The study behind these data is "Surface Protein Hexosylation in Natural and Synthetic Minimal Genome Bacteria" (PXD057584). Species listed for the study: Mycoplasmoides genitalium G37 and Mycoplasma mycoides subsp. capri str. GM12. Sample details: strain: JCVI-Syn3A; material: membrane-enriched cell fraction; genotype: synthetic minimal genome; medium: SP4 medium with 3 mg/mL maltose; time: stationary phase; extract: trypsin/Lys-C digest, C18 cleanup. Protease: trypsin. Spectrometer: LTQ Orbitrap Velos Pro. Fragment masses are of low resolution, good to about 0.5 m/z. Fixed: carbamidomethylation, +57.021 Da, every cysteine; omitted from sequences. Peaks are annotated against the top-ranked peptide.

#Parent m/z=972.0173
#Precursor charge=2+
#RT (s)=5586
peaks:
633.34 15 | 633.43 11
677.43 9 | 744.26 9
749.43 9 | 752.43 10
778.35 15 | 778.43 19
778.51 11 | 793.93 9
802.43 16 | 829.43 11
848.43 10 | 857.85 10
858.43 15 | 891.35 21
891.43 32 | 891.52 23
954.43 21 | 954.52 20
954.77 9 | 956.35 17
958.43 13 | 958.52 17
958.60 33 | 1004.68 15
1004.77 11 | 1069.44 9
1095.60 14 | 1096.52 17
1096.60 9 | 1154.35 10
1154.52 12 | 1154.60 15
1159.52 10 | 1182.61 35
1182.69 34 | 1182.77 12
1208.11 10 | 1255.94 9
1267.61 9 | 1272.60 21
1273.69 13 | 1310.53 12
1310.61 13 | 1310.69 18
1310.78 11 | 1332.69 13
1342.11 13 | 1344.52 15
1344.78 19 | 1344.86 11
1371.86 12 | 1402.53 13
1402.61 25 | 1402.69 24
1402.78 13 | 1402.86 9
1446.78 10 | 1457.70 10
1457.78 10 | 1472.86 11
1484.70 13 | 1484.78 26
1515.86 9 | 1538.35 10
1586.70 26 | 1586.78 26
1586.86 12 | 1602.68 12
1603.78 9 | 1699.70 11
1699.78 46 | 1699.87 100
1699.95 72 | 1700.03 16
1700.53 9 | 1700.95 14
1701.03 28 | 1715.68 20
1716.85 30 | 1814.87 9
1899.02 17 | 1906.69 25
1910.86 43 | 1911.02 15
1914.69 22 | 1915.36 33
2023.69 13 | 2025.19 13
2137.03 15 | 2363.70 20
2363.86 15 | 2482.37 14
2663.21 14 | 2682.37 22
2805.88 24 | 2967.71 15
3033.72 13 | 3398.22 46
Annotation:
633.34: y5
744.26: b7-NH3 or y6-H2O
848.43: b8
858.43: y15²⁺
958.60: y8
1095.60: y9
1182.61: y10
1310.69: b12
1402.61: y12
1457.70: b13
1515.86: y13
1586.70: b14
1602.68: y14
1603.78: y14 isotope
1699.87: b15
1715.68: y15
ID: LNLSLGYSHPVEFEIPK
Estimated confidence: 90%
PTMs: none; Calculated monoisotopic mass: 1942.0200 Da; Precursor mass error: +0.0 ppm; Matched intensity: 20%; Bond coverage: 11 of 16; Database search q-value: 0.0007; Observed mass: 1942.020 Da; Residues whose order the peaks leave open: L1-N2, G6-Y7, P10-E12, P16-K17